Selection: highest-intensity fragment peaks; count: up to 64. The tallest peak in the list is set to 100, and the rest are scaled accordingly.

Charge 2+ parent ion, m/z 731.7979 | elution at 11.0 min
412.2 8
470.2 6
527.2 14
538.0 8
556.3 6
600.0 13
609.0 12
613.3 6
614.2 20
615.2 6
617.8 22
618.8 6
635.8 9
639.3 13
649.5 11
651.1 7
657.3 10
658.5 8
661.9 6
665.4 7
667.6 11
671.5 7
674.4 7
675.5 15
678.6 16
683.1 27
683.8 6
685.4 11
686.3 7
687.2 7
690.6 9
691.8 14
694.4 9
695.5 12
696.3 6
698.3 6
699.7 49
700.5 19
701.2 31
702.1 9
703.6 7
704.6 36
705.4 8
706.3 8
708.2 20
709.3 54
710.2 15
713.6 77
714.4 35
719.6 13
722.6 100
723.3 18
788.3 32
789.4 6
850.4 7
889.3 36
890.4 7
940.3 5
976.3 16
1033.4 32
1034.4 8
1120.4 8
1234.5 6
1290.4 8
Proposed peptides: {"LDGGSGSTSSSGC(cam)HPG": "99%"}
Theoretical neutral mass: 1461.5790 Da | Precursor error: +1.5 ppm | Intensity explained: 40% | Neutral mass: 1461.581 Da | Specificity: one end was not made by the enzyme
Assignments: y4 = 470.2, y5 = 527.2, y6 = 614.2, y7 = 701.2, y8 = 788.3, y9 = 889.3, y10 = 976.3, y11 = 1033.4, y12 = 1120.4, y14 = 1234.5, y14++ = 617.8, y15++ = 675.5, b14 = 1290.4, b15++ = 694.4, b5-H2O = 412.2, b7-H2O = 556.3, b8-H2O = 657.3, parent-H2O++ = 722.6, y6 isotope = 615.2, y7 isotope = 702.1, y8 isotope = 789.4, y9 isotope = 890.4, y11 isotope = 1034.4

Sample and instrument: Experimental condition: run type: standard; material: synthetic tryptic peptide pool. Tandem mass spectra were obtained on Orbitrap Fusion ETD by means of CID fragmentation. Fragment masses are of low resolution, good to about 0.5 m/z. The sample consists of synthetic peptides.